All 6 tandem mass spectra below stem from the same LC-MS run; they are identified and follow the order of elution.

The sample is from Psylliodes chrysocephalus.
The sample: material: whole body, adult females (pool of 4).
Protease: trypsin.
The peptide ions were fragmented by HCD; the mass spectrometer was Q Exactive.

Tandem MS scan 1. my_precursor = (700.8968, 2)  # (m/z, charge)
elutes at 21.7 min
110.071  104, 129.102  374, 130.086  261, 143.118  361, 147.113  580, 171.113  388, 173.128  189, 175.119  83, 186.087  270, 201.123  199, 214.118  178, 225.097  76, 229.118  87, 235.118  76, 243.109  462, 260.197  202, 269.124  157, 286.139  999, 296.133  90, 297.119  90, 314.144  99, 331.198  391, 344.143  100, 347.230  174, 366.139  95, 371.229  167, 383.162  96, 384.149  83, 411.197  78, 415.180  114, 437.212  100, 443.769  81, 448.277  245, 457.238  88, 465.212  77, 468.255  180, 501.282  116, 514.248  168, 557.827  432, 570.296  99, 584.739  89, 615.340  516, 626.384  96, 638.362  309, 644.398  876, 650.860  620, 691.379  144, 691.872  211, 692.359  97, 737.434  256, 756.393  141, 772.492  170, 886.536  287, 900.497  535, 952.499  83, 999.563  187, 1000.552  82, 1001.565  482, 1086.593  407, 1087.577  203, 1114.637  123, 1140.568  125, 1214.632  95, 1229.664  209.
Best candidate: VADLDNKPVTSIK isolated at M+1, 0.99
Elemental formula: C61H106N16O21; Share of listed intensity explained: 62%; Backbone bonds with an ion: 11 of 12; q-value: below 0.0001
Peak identities: 129.102 -> y1-18 | 130.086 -> y1-17 | 143.118 -> a2 | 147.113 -> y1 | 171.113 -> b2 | 173.128 -> internal-VT-28 | 201.123 -> internal-VT | 229.118 -> internal-DL | 260.197 -> y2 | 286.139 -> b3 | 344.143 -> internal-DLD | 347.230 -> y3 | 415.180 -> internal-ADLD | 443.769 -> y8^2 | 448.277 -> y4 | 501.282 -> y9^2 | 514.248 -> b5 | 557.827 -> y10^2 | 615.340 -> y11^2 | 626.384 -> y6-18 | 644.398 -> y6 | 650.860 -> y12^2 | 691.379 -> precursor-18^2 | 691.872 -> precursor-17^2 | 756.393 -> b7 | 772.492 -> y7 | 886.536 -> y8 | 952.499 -> b9 | 1001.565 -> y9 | 1114.637 -> y10 | 1229.664 -> y11

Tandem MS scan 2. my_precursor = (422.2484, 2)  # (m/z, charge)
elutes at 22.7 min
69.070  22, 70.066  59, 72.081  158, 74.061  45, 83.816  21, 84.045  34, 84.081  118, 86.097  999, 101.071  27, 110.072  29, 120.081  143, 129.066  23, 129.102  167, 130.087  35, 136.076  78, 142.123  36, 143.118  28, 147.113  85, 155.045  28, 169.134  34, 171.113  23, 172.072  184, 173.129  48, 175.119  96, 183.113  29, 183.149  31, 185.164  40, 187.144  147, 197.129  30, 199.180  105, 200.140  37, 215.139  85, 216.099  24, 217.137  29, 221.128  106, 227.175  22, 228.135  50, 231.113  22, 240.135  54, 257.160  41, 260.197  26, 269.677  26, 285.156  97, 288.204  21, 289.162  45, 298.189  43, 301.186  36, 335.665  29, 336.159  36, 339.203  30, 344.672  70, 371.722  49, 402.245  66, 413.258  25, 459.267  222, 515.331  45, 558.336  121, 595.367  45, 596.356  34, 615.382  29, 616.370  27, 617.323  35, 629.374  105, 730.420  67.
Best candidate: GNIVGIGGR isolated at M+1, 0.99
Elemental formula: C35H63N13O11; Share of listed intensity explained: 47%; Backbone bonds with an ion: 6 of 8; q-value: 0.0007
Peak identities: 72.081 -> imm(V) | 86.097 -> imm(L/I) | 143.118 -> internal-GI-28 | 155.045 -> b2-17 | 171.113 -> internal-GI | 172.072 -> b2 | 175.119 -> y1 | 200.140 -> internal-NI-28 | 228.135 -> internal-NI | 257.160 -> a3 | 285.156 -> b3 | 289.162 -> y3 | 402.245 -> y4 | 459.267 -> y5 | 558.336 -> y6

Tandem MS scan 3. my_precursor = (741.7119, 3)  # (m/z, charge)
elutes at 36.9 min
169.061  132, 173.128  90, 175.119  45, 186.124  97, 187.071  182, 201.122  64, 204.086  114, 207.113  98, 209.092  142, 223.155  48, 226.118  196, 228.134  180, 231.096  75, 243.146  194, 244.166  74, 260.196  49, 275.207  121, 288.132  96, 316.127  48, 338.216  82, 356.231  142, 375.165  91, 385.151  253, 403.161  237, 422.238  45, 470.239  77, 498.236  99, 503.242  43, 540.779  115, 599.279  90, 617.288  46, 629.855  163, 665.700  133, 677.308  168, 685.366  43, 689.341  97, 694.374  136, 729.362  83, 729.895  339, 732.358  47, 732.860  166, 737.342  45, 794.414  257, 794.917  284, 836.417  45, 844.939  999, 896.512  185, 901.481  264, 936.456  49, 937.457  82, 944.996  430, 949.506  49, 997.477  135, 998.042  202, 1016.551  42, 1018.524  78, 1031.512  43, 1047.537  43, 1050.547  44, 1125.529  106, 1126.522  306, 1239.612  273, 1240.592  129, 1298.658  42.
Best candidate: EGFSLTEAEGGKEQLEELKK isolated at M+1, 0.99
Elemental formula: C96H156N24O36; Share of listed intensity explained: 49%; Backbone bonds with an ion: 9 of 19; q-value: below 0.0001
Peak identities: 169.061 -> b2-18 | 173.128 -> internal-SL-28 | 186.124 -> internal-GK | 187.071 -> b2 | 201.122 -> internal-SL | 231.096 -> internal-TE | 243.146 -> internal-GGK | 275.207 -> y2 | 316.127 -> b3-18 | 403.161 -> b4-18 | 617.288 -> b6-18 | 629.855 -> y11^2 | 685.366 -> y12-18^2 | 694.374 -> y12^2 | 729.895 -> y13^2 | 794.414 -> y14^2 | 794.917 -> y14^2+i | 836.417 -> y15-17^2 | 844.939 -> y15^2 | 901.481 -> y16^2 | 944.996 -> y17^2 | 1018.524 -> y18^2

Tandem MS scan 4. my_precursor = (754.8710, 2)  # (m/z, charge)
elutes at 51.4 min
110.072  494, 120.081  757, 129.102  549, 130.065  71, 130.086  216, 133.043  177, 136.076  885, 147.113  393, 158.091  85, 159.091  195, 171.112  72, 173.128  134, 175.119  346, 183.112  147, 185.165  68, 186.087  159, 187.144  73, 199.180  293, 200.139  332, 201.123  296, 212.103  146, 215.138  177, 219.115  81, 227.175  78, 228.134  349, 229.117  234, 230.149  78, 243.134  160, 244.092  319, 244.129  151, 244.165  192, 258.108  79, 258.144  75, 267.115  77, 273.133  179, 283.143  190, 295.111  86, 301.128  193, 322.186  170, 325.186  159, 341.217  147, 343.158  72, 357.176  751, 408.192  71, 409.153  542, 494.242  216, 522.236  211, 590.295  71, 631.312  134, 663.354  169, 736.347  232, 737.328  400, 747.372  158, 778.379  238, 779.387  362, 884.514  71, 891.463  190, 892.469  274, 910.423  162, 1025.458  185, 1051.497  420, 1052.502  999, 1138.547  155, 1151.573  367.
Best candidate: IDQVC(+57.02)IDNNIFR isolated at M+2, 0.90
Elemental formula: C64H103N19O21S; Share of listed intensity explained: 36%; Backbone bonds with an ion: 8 of 11; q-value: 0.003
Peak identities: 120.081 -> imm(F) | 133.043 -> imm(C(cam)) | 158.091 -> y1-17 | 175.119 -> y1 | 201.123 -> a2 | 229.117 -> b2 | 322.186 -> y2 | 343.158 -> internal-DQV | 357.176 -> b3 | 663.354 -> y5 | 778.379 -> y6 | 779.387 -> y6+i | 891.463 -> y7 | 892.469 -> y7+i | 1051.497 -> y8 | 1052.502 -> y8+i

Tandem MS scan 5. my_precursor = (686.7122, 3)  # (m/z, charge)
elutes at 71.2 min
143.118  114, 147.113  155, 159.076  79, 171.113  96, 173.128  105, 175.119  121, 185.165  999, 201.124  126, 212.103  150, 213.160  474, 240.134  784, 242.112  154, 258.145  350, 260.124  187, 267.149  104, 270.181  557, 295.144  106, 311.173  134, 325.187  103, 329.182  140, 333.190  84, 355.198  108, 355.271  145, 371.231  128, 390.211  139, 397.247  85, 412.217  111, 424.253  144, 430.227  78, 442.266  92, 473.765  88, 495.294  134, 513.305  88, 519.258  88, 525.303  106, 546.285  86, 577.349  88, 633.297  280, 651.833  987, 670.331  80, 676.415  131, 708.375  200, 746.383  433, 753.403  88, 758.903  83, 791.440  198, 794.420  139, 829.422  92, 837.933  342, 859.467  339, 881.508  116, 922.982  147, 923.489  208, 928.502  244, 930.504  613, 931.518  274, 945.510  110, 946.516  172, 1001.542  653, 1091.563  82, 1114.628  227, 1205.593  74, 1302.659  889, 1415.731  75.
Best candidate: LVGLSATLPNYHDVAAFLR isolated at M+1, 0.99
Elemental formula: C95H149N25O26; Share of listed intensity explained: 60%; Backbone bonds with an ion: 13 of 18; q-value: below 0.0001
Peak identities: 143.118 -> internal-GL-28 | 159.076 -> internal-SA | 171.113 -> internal-GL | 173.128 -> internal-LS-28 | 175.119 -> y1 | 185.165 -> a2 | 201.124 -> internal-LS | 212.103 -> internal-PN | 213.160 -> b2 | 240.134 -> internal-GLS-18 | 242.112 -> internal-SAT-18 | 258.145 -> internal-GLS | 260.124 -> internal-SAT | 270.181 -> b3 | 325.187 -> internal-LPN | 329.182 -> internal-GLSA | 546.285 -> y9^2 | 577.349 -> y5 | 651.833 -> y11^2 | 676.415 -> y6 | 708.375 -> y12^2 | 758.903 -> y13^2 | 791.440 -> y7 | 794.420 -> y14^2 | 829.422 -> y15-17^2 | 837.933 -> y15^2 | 922.982 -> y17^2 | 923.489 -> y17^2+i | 928.502 -> y8 | 1091.563 -> y9 | 1302.659 -> y11 | 1415.731 -> y12

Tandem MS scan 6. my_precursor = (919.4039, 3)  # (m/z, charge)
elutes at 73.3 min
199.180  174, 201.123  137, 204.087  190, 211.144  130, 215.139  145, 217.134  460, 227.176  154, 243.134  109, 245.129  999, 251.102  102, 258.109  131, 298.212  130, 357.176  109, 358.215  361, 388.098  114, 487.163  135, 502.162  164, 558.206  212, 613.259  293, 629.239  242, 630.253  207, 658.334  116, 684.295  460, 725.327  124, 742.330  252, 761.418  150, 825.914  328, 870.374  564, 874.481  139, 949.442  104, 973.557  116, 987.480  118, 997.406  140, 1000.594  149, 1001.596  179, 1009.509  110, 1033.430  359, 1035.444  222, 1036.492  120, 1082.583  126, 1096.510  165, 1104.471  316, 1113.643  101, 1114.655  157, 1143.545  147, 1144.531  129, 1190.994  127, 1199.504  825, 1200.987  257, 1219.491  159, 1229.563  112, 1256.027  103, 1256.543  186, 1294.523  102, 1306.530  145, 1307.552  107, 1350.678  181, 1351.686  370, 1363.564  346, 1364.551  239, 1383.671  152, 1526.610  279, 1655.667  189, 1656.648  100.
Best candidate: FPIPEC(+57.02)DKLEYGSDAYWAC(+57.02)FMR isolated at M+1, 0.99
Elemental formula: C125H175N29O36S3; Share of listed intensity explained: 52%; Backbone bonds with an ion: 13 of 21; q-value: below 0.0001
Peak identities: 211.144 -> internal-PI | 215.139 -> internal-LE-28 | 217.134 -> a2 | 243.134 -> internal-LE | 245.129 -> b2 | 358.215 -> b3 | 502.162 -> internal-PEC(+57.02)D | 613.259 -> y4 | 630.253 -> internal-PEC(+57.02)DK | 684.295 -> y5 | 725.327 -> b12^2 | 870.374 -> y6 | 987.480 -> b8 | 1033.430 -> y7 | 1104.471 -> y8 | 1190.994 -> y19-17^2 | 1199.504 -> y19^2 | 1219.491 -> y9 | 1229.563 -> b10 | 1256.027 -> y20^2 | 1306.530 -> y10 | 1363.564 -> y11 | 1526.610 -> y12 | 1655.667 -> y13